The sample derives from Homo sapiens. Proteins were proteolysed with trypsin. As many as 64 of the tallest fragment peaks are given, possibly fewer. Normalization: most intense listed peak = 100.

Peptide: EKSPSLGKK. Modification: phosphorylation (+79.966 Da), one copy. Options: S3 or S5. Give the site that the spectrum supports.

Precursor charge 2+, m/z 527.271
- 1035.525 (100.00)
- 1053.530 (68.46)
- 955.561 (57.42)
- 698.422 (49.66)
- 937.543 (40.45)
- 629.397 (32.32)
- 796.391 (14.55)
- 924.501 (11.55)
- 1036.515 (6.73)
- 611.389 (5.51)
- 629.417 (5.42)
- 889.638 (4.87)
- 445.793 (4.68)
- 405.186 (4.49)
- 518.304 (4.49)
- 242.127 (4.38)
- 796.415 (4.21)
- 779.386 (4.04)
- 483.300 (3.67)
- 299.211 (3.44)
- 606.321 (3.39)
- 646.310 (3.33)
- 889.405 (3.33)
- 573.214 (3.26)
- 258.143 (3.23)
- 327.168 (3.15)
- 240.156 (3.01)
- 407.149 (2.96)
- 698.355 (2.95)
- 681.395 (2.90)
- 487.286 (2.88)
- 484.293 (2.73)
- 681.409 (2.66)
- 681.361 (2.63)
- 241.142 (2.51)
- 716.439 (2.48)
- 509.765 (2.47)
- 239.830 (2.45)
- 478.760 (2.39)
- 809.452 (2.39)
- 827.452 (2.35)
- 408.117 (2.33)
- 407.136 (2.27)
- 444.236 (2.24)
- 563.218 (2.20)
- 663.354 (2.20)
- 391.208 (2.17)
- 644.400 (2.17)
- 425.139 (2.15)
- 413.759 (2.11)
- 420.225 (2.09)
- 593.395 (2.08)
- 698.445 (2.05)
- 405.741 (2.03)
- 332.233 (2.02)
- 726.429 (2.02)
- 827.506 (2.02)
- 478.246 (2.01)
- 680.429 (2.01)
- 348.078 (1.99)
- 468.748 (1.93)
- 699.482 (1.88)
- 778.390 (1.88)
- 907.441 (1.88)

Compatible with b3+ at 425.139 and y6+ at 629.397: S3. Not compatible: S5. The modification is on S3: EKS[+79.9663]PSLGKK.

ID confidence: confident
Ions assigned:
1053.530,precursor+
698.422,y7-H3PO4+
629.397,y6+
796.391,y7+
924.501,y8+
611.389,y6-H2O+
889.405,b8-H2O+
258.143,b2+
327.168,b3-H3PO4+
681.361,b7-H3PO4+
809.452,b8-H3PO4+
408.117,b3-NH3+
407.136,b3-H2O+
425.139,b3+
413.759,y8-H3PO4++
332.233,y3+
778.390,y7-H2O+
907.441,b8+